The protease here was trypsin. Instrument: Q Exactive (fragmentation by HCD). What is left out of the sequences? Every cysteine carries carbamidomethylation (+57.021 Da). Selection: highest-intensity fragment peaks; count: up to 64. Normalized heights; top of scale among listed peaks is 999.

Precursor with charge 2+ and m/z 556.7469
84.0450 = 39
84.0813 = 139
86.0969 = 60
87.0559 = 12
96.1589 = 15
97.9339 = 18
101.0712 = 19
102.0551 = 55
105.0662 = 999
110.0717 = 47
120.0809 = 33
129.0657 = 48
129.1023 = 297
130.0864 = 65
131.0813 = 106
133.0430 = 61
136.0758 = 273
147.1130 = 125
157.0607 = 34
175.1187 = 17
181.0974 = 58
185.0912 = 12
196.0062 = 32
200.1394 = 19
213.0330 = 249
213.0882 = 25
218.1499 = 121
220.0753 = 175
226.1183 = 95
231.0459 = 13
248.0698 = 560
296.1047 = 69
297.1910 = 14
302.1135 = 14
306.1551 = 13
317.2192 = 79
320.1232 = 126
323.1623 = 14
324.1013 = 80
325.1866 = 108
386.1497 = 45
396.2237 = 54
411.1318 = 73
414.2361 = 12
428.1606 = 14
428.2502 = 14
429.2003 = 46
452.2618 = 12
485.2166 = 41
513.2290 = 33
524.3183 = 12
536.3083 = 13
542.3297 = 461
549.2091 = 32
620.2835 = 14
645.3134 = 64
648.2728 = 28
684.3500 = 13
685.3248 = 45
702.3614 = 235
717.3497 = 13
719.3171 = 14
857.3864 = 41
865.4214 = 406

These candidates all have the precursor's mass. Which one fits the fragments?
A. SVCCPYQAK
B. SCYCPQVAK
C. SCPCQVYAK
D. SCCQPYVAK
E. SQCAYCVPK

Choice B, SCYCPQVAK. Ion types: b and y; matched: 3 for A, 9 for B, 5 for C, 6 for D and 2 for E.

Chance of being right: 99%
Labelled peaks: 147.1130: y1+, 218.1499: y2+, 317.2192: y3+, 542.3297: y5+, 702.3614: y6+, 865.4214: y7+, 513.2290: y8++, 248.0698: b2+, 411.1318: b3+, 129.1023: y1-H2O+, 130.0864: y1-NH3+, 200.1394: y2-H2O+, 428.2502: y4-NH3+, 685.3248: y6-NH3+, 220.0753: a2+, 226.1183: int. PQ, 296.1047: int. CY-CO, 324.1013: int. CY, 325.1866: int. PQV, 386.1497: int. CPQ, 396.2237: int. PQVA, 485.2166: int. CPQV, 549.2091: int. YCPQ, 84.0450: immonium Q-NH3, 84.0813: immonium K-NH3, 101.0712: immonium Q, 133.0430: immonium C(cam), 136.0758: immonium Y